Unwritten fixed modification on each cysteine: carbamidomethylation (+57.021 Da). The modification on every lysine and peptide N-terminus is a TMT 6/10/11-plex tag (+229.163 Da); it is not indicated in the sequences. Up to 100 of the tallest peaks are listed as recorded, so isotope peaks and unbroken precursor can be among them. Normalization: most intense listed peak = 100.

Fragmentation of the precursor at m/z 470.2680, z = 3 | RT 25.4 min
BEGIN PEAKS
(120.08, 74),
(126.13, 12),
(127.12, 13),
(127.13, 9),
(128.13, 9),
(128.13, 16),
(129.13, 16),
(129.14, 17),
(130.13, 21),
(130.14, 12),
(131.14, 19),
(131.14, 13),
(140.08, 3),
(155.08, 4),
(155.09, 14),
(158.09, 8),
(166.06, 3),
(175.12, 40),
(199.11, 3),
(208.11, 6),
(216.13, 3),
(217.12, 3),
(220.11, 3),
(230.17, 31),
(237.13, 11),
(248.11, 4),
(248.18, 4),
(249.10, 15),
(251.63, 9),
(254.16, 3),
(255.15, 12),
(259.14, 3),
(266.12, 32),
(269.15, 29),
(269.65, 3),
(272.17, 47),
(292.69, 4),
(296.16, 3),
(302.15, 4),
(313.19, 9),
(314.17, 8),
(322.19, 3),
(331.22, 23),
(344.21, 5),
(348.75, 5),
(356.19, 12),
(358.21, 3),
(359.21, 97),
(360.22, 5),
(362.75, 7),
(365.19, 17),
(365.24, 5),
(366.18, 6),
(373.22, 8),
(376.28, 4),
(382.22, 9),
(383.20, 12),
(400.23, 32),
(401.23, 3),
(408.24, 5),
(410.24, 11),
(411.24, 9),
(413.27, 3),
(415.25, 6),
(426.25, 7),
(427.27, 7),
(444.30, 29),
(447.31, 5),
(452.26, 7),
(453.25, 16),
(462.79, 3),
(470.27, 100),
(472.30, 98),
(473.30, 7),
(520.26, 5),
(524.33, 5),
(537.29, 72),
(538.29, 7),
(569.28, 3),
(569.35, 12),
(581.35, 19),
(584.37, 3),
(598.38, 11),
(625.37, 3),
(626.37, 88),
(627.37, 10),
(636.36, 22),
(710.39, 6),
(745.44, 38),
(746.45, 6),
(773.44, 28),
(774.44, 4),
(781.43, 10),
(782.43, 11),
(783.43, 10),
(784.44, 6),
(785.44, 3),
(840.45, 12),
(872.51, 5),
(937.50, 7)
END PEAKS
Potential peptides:
1. EIPGFVHQPR | firm
Mods: only the fixed ones
Precursor mass error: -0.3 ppm
From protein: Proliferation-inducing protein 13 (C13h1orf21, A6ICT2)
Position in protein: 78-87
Protein's organism: Rattus norvegicus
Observed mass: 1407.782 Da
Peaks accounted for: 120.08 = imm. F, 126.13 = reporter, 127.12 = reporter, 127.13 = reporter, 128.13 = reporter, 128.13 = reporter, 129.13 = reporter, 129.14 = reporter, 130.13 = reporter, 130.14 = reporter, 131.14 = reporter, 131.14 = reporter, 155.08 = internal-PG, 158.09 = y1-NH3, 175.12 = y1, 230.17 = cleaved tag, 237.13 = internal-VH, 254.16 = y2-H2O, 255.15 = y2-NH3, 266.12 = internal-HQ, 269.15 = y4++, 269.65 = y4++ M+1, 272.17 = y2, 302.15 = internal-PGF, 331.22 = a1, 359.21 = b1, 360.22 = b1 M+1, 365.19 = internal-VHQ, 382.22 = y3-H2O, 383.20 = y3-NH3, 400.23 = y3, 401.23 = y3 M+1, 444.30 = a2, 472.30 = b2, 473.30 = b2 M+1, 520.26 = y4-NH3, 537.29 = y4, 538.29 = y4 M+1, 569.35 = b3, 598.38 = a4, 626.37 = b4, 627.37 = b4 M+1, 636.36 = y5, 745.44 = a5, 746.45 = a5 M+1, 773.44 = b5, 774.44 = b5 M+1, 840.45 = y7, 872.51 = b6, 937.50 = y8

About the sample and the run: The sample under study is from Rattus norvegicus. Proteins were cut into peptides with trypsin. Run on Orbitrap Fusion, fragmented with HCD.